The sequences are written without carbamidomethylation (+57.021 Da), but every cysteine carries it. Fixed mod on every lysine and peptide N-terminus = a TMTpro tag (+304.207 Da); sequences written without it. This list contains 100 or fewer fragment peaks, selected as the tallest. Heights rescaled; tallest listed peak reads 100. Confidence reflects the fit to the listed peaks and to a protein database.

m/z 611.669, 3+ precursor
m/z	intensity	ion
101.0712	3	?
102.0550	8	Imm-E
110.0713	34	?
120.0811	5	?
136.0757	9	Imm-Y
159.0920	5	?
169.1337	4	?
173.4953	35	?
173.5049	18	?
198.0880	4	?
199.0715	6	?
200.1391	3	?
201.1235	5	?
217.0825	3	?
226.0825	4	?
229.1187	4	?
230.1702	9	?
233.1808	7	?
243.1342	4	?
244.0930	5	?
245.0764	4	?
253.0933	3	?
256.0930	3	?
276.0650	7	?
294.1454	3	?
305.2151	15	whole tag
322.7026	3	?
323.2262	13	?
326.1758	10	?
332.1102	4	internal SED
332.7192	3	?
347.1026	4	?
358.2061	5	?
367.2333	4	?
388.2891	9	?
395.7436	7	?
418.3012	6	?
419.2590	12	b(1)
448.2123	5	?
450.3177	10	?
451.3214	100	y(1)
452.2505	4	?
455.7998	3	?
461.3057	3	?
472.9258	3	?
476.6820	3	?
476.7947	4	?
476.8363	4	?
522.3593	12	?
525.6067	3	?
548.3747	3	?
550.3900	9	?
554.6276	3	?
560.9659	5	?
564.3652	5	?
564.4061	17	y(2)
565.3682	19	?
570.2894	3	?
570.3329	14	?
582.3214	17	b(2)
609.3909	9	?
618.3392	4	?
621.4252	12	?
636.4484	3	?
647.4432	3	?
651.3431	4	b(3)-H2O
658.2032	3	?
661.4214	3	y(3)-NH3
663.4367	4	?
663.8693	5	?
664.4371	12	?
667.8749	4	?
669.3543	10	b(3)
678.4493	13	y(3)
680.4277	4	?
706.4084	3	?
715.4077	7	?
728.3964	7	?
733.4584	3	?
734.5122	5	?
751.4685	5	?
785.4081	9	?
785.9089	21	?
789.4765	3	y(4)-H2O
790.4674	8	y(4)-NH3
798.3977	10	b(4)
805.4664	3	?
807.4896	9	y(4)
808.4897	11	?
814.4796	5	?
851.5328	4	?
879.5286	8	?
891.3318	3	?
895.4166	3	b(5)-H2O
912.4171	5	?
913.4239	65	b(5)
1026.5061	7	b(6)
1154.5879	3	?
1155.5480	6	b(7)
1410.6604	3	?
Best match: NYSEDLENLK
Assignment confidence: firm
Theoretical neutral mass: 1831.9813 Da
Share of listed intensity explained: 38%
Source protein: Protein zwilch homolog (Zwilch, Q8R060)
Organism: Mus musculus
Stretches of unproven order: none
Probable co-eluting peptide: LFVSGACDASAK [z=3] - 522.3593 y(2), 565.3682 b(2), 609.3909 y(3), 664.4371 b(3), 680.4277 y(4), 751.4685 b(4), 808.4897 b(5), 879.5286 b(6), 1154.5879 b(8)

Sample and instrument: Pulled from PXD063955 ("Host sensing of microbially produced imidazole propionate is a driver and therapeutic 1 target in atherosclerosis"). The biological material was derived from Mus musculus. The proteins were cleaved with trypsin. Instrument = Orbitrap Fusion; fragmentation = HCD.